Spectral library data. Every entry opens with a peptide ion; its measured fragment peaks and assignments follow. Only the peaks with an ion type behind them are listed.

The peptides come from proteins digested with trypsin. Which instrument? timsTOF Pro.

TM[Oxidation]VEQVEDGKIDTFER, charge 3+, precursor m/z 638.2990
1) 249.092 : 69 "b2"
2) 284.160 : 111 "b3-CH4SO"
3) 330.147 : 62 "b3-H2O"
4) 540.764 : 240 "y9++"
5) 552.276 : 177 "y4"
6) 596.283 : 161 "y10-H2O++"
7) 605.293 : 192 "y10++"
8) 654.813 : 85 "y11++"
9) 667.308 : 393 "y5"
10) 709.855 : 62 "y12-H2O++"
11) 774.364 : 65 "y13-H2O++"
12) 774.866 : 278 "y13-NH3++"
13) 780.387 : 284 "y6"
14) 948.390 : 78 "b8"
15) 1192.571 : 88 "y10-NH3"
16) 1436.674 : 157 "y12"
17) 1565.753 : 383 "y13"
18) 1647.789 : 170 "y14-NH3"
19) 1664.808 : 999 "y14"
Match probability: 99%